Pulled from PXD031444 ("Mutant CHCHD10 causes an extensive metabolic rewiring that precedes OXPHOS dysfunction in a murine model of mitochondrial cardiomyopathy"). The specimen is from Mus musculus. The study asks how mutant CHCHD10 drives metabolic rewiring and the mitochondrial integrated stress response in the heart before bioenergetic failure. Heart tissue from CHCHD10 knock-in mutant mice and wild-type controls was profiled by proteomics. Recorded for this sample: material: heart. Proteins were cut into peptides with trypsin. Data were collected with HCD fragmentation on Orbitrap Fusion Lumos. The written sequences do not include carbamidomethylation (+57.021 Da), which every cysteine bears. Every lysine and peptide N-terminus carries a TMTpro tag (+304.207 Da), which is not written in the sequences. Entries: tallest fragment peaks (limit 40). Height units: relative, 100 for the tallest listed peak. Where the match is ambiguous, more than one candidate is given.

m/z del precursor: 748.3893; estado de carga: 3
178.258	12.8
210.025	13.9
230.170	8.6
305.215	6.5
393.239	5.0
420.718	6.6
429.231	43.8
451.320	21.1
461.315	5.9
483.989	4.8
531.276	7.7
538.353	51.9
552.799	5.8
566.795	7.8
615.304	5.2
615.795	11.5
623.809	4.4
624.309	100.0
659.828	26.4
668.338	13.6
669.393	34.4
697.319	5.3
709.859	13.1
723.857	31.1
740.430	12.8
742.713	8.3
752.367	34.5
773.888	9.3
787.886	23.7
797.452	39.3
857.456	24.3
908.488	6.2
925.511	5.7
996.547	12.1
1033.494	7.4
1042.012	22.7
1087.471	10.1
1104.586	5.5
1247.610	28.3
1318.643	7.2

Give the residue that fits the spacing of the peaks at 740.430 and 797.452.
The two peaks differ by 57.022; this matches glycine (G), residue mass 57.021.

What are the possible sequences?
1. RHSGDFGADAQGAMSK [99%]

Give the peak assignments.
{"intact tag": 305.215, "b5-NH3²⁺": 420.718, "b5²⁺": 429.231, "y1": 451.320, "b1": 461.315, "b7²⁺": 531.276, "y2": 538.353, "b8²⁺": 566.795, "b9-H2O²⁺": 615.304, "b9-NH3²⁺": 615.795, "b9²⁺": 624.309, "b10²⁺": 659.828, "y3": 669.393, "b11²⁺": 723.857, "y4": 740.430, "prec-NH3³⁺": 742.713, "b12²⁺": 752.367, "b13²⁺": 787.886, "y5": 797.452, "b5": 857.456, "y6-NH3": 908.488, "y6": 925.511, "y7": 996.547, "b9": 1247.610, "b10": 1318.643}

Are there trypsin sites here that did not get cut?
1 in total, after R1.

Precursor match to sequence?
We calculate m/z 748.3876, so the error is +2.3 ppm.